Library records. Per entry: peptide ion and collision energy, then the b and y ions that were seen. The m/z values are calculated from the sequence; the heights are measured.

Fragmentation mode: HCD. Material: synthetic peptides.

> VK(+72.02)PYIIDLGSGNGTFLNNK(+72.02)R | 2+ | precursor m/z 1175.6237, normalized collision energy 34
m/z:175.119, relInt:999, id:y1
m/z:300.192, relInt:782, id:b2
m/z:603.321, relInt:654, id:y4
m/z:744.391, relInt:218, id:b14++
m/z:964.521, relInt:183, id:y7
m/z:1135.585, relInt:187, id:y9
m/z:1192.607, relInt:376, id:y10
m/z:1279.639, relInt:341, id:y11
m/z:1336.660, relInt:855, id:y12
m/z:1449.745, relInt:420, id:y13
m/z:1564.771, relInt:622, id:y14
m/z:1677.855, relInt:264, id:y15

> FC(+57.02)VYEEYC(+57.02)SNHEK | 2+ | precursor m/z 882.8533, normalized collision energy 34
m/z:147.113, relInt:100, id:y1
m/z:308.106, relInt:999, id:b2
m/z:407.175, relInt:311, id:b3
m/z:413.214, relInt:161, id:y3
m/z:527.257, relInt:67, id:y4
m/z:614.289, relInt:133, id:y5
m/z:774.320, relInt:172, id:y6
m/z:937.383, relInt:319, id:y7
m/z:1066.426, relInt:310, id:y8
m/z:1195.468, relInt:376, id:y9
m/z:1358.532, relInt:567, id:y10
m/z:1457.600, relInt:221, id:y11

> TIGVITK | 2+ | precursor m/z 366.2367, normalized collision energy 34
m/z:147.113, relInt:352, id:y1
m/z:215.139, relInt:26, id:b2
m/z:248.160, relInt:50, id:y2
m/z:272.160, relInt:999, id:b3
m/z:361.245, relInt:16, id:y3
m/z:371.229, relInt:29, id:b4
m/z:460.313, relInt:315, id:y4

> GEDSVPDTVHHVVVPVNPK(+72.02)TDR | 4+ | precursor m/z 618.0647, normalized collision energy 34
m/z:175.119, relInt:207, id:y1
m/z:187.071, relInt:271, id:b2
m/z:290.146, relInt:24, id:y2
m/z:296.158, relInt:15, id:y4++
m/z:302.098, relInt:130, id:b3
m/z:344.685, relInt:812, id:y5++
m/z:389.130, relInt:105, id:b4
m/z:391.194, relInt:240, id:y3
m/z:401.706, relInt:56, id:y6++
m/z:488.199, relInt:91, id:b5
m/z:491.244, relInt:33, id:b14+++
m/z:499.767, relInt:130, id:y8++
m/z:549.301, relInt:14, id:y9++
m/z:591.310, relInt:185, id:y4
m/z:637.294, relInt:49, id:b12++
m/z:686.828, relInt:65, id:b13++
m/z:688.362, relInt:999, id:y5
m/z:736.362, relInt:126, id:b14++
m/z:784.889, relInt:47, id:b15++
m/z:802.405, relInt:374, id:y6
m/z:901.474, relInt:52, id:y7
m/z:943.000, relInt:18, id:y16++
m/z:991.526, relInt:85, id:y17++
m/z:998.527, relInt:387, id:y8
m/z:1097.595, relInt:61, id:y9
m/z:1196.663, relInt:63, id:y10
m/z:1273.581, relInt:19, id:b12
m/z:1372.649, relInt:35, id:b13
m/z:1432.791, relInt:19, id:y12
m/z:1471.718, relInt:77, id:b14

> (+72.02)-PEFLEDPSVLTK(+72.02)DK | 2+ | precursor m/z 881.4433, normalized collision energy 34
m/z:147.113, relInt:146, id:y1
m/z:170.081, relInt:602, id:b1
m/z:262.140, relInt:81, id:y2
m/z:299.124, relInt:999, id:b2
m/z:446.192, relInt:405, id:b3
m/z:462.256, relInt:178, id:y3
m/z:559.276, relInt:86, id:b4
m/z:563.304, relInt:243, id:y4
m/z:676.388, relInt:142, id:y5
m/z:775.456, relInt:43, id:y6
m/z:862.488, relInt:55, id:y7
m/z:959.541, relInt:410, id:y8
m/z:1074.568, relInt:86, id:y9
m/z:1203.610, relInt:73, id:y10
m/z:1316.694, relInt:46, id:y11

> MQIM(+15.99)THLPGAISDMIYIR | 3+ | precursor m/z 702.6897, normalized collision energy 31
m/z:260.106, relInt:473, id:b2
m/z:288.203, relInt:233, id:y2
m/z:373.190, relInt:165, id:b3
m/z:379.670, relInt:120, id:b6++
m/z:436.212, relInt:233, id:b7++
m/z:451.266, relInt:486, id:y3
m/z:548.768, relInt:112, id:b10++
m/z:564.350, relInt:155, id:y4
m/z:618.326, relInt:213, id:y11++
m/z:621.273, relInt:67, id:b5
m/z:695.391, relInt:549, id:y5
m/z:706.339, relInt:192, id:b13++
m/z:758.332, relInt:185, id:b6
m/z:810.418, relInt:255, id:y6
m/z:871.416, relInt:155, id:b7
m/z:897.450, relInt:999, id:y7
m/z:923.981, relInt:241, id:y16++
m/z:966.475, relInt:118, id:b17++
m/z:968.469, relInt:66, id:b8
m/z:988.011, relInt:28, id:y17++
m/z:1010.534, relInt:73, id:y8
m/z:1025.491, relInt:24, id:b9
m/z:1081.571, relInt:195, id:y9
m/z:1096.528, relInt:273, id:b10
m/z:1138.593, relInt:194, id:y10
m/z:1209.612, relInt:31, id:b11
m/z:1235.645, relInt:947, id:y11
m/z:1348.729, relInt:54, id:y12
m/z:1411.671, relInt:37, id:b13